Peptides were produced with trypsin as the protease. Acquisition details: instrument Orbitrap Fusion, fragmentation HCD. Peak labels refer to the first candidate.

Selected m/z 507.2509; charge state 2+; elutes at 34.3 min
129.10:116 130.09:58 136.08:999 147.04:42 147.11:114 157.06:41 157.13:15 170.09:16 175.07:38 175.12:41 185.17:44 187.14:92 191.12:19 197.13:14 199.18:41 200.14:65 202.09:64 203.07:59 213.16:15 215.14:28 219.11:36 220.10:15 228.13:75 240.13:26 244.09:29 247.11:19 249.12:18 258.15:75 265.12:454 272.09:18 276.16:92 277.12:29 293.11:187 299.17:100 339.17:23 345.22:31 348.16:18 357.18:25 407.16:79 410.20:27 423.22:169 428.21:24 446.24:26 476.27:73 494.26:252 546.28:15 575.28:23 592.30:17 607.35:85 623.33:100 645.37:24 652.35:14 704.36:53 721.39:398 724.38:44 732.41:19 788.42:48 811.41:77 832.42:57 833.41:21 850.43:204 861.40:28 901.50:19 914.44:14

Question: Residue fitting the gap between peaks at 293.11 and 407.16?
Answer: The peaks are 114.05 apart, matching asparagine (N) with residue mass 114.04.

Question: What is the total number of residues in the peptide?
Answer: It has 8 residues.

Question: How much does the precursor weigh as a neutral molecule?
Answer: By the relation M = (m/z − 1.00728) × 2, M is 1012.487 Da.

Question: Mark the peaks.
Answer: 147.11: y1+ +K; 276.16: y2+ +E; 423.22: y3+ +F; 494.26: y4+ +A; 607.35: y5+ +I; 721.39: y6+ +N; 850.43: y7+ +E; 293.11: b2+ +YE; 407.16: b3+ +N; 129.10: y1-H2O+; 130.09: y1-NH3+; 258.15: y2-H2O+; 704.36: y6-NH3+; 832.42: y7-H2O+; 833.41: y7-NH3+; 265.12: a2+; 191.12: int. AF-CO; 200.14: int. NI-CO; 219.11: int. AF; 228.13: int. NI; 244.09: int. EN; 249.12: int. FE-CO; 277.12: int. FE; 299.17: int. NIA; 339.17: int. ENI-H2O; 348.16: int. AFE; 357.18: int. ENI; 428.21: int. ENIA; 446.24: int. NIAF; 136.08: Y immonium

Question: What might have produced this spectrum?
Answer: YENIAFEK
Match confidence: almost certain

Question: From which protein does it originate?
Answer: DNA repair protein RecN (CFH80_04920, A0A2D3WFE5, Sulfurospirillum cavolei), residues 305 to 312 (shared; other genes: 1).

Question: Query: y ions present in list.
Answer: y1, y2, y3, y4, y5, y6 and y7.

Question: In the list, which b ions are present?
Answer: b2 and b3.